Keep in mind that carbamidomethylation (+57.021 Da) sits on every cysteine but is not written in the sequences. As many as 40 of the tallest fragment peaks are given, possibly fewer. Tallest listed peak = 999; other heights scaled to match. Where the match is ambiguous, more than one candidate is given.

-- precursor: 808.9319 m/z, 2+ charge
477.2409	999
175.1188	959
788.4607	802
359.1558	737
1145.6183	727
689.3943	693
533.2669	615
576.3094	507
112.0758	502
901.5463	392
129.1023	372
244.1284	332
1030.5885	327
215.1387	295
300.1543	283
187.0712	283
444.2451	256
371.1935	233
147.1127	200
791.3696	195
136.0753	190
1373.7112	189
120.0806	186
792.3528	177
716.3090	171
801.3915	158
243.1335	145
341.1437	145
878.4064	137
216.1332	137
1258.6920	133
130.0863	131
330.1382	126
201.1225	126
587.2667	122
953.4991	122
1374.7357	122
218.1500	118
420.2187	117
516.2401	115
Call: [Formyl]-KSDIDEIVLVGGSTR
Conf.: 50%
Close rivals: KS[Formyl]DIDEIVLVGGSTR (confidence 20%); K[Formyl]SDIDEIVLVGGSTR (confidence 15%)
Peaks accounted for under the best match:
mz,ion
175.1188,y(1)
420.2187,y(4)
477.2409,y(5)
576.3094,y(6)
689.3943,y(7)
788.4607,y(8)
901.5463,y(9)
1030.5885,y(10)
1145.6183,y(11)
1258.6920,y(12)
244.1284,b(2)
359.1558,b(3)
587.2667,b(5)
716.3090,b(6)
341.1437,b(3)-H2O
129.1023,a(1)
216.1332,a(2)
215.1387,int EI-CO
243.1335,int EI

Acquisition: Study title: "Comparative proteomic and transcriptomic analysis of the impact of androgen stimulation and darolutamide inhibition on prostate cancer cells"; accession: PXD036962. Derived from Homo sapiens. The sample: strain: VCaP; material: prostate cancer cell line. Protein cleavage by trypsin. Peptides were fragmented with HCD and the spectra were recorded on Q Exactive Plus.